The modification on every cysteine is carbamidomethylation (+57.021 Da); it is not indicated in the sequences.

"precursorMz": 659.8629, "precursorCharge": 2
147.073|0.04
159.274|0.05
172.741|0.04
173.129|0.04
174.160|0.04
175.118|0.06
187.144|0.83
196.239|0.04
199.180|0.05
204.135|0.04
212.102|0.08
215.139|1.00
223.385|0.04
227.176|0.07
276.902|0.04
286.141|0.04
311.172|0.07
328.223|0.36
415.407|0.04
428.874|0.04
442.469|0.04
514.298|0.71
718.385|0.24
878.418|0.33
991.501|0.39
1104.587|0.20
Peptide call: TLILCGFPNVGK [99%]
Mods: only the fixed ones
Precursor mass error: -0.2 ppm
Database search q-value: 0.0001
Protein: Nucleolar GTP-binding protein 1 (nog-1, O44411)
Position in protein: 171-182
Protein's organism: Caenorhabditis elegans
Measured neutral mass: 1317.711 Da
Residues the ladder does not order: T1-L2, G6-F7, P8-V10, G11-K12
Peak assignments: 204.135 (y2); 514.298 (y5); 718.385 (y7); 878.418 (y8); 991.501 (y9); 1104.587 (y10); 215.139 (b2); 328.223 (b3); 187.144 (a2); 199.180 (LI-CO internal); 212.102 (PN internal); 227.176 (LI internal); 311.172 (PNV internal)

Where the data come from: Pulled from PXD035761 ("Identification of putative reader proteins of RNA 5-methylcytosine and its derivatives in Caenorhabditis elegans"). Source organism: Caenorhabditis elegans. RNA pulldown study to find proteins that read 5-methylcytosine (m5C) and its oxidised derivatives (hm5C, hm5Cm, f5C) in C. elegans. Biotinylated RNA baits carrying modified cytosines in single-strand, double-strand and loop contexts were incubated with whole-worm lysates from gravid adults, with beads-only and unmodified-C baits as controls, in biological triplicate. Experimental condition: material: whole worm lysate, RNA bait pulldown; time: gravid adult; medium: NGM plates with E. coli HB101. Digestion: trypsin. MS/MS acquired on Q Exactive. Multiply charged fragments may be listed at their singly charged m/z, since the data were charge-deconvoluted.